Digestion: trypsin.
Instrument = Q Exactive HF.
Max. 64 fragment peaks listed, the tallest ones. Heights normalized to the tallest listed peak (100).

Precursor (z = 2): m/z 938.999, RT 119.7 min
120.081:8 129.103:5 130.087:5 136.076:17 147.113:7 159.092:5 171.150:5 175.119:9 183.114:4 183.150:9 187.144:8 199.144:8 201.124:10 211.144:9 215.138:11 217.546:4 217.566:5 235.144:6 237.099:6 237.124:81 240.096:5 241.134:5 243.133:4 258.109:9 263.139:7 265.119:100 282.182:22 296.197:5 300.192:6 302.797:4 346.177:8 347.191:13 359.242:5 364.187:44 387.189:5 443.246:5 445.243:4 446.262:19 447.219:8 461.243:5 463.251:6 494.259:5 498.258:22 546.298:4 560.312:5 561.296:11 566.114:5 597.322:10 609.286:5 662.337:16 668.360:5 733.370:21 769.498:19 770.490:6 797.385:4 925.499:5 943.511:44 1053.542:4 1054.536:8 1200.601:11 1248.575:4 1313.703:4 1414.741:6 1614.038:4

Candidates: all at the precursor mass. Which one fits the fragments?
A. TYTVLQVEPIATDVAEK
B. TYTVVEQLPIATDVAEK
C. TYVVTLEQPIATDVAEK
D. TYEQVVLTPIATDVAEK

Which one? C, TYVVTLEQPIATDVAEK. b and y ions matched in the spectrum: 8 for A, 9 for B, 13 for C and 8 for D.

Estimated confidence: 99%
Ion assignments:
147.113 → y1
347.191 → y3
446.262 → y4
561.296 → y5
662.337 → y6
733.370 → y7
943.511 → y9
1200.601 → y11
1313.703 → y12
1414.741 → y13
265.119 → b2
364.187 → b3
463.251 → b4
129.103 → y1-H2O
130.087 → y1-NH3
925.499 → y9-H2O
1054.536 → y10-NH3
346.177 → b3-H2O
445.243 → b4-H2O
546.298 → b5-H2O
237.124 → a2
171.150 → internal VV-CO
183.114 → internal VT-H2O
183.150 → internal PI-CO
187.144 → internal TL-CO
199.144 → internal VV
201.124 → internal VT
211.144 → internal PI
215.138 → internal TL
235.144 → internal YV-CO
240.096 → internal EQ-H2O
243.133 → internal LE
258.109 → internal EQ
263.139 → internal YV
282.182 → internal PIA
300.192 → internal VVT
387.189 → internal ATDV
498.258 → internal PIATD
597.322 → internal PIATDV
136.076 → imm Y